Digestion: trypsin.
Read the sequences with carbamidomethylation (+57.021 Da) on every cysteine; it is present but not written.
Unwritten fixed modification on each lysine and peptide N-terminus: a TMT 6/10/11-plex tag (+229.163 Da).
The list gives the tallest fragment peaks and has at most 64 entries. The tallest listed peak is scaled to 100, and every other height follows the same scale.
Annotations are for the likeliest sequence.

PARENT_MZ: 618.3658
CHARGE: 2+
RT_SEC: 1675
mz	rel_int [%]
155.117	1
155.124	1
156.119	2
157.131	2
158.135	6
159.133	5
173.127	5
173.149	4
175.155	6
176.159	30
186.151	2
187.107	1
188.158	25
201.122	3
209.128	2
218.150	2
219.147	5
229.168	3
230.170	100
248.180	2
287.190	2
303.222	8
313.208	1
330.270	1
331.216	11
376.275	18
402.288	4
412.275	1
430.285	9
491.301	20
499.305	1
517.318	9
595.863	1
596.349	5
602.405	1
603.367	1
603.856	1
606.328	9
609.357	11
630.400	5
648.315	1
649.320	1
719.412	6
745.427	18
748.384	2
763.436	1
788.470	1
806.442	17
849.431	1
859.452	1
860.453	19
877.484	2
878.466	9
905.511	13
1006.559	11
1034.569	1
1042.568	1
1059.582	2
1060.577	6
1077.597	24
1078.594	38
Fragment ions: 376.275 is y1 +K | 491.301 is y2 +D | 606.328 is y3 +D | 719.412 is y4 +L | 806.442 is y5 +S | 905.511 is y6 +V | 331.216 is b1 +T | 430.285 is b2 +V | 517.318 is b3 +S | 630.400 is b4 +L | 745.427 is b5 +D | 860.453 is b6 +D | 412.275 is b2-H2O | 499.305 is b3-H2O | 303.222 is a1 | 402.288 is a2 | 602.405 is a4 | 609.357 is prec-H2O++ | 230.170 is tag ion
Possible peptides:
  TVSLDDK (0.99)
Modified residues: only the fixed ones; Theoretical neutral mass: 1234.7175 Da; Intensity explained: 56%; Backbone bonds with an ion: 6 of 6; Precursor neutral mass: 1234.717 Da; Order not fixed by the main ion series: none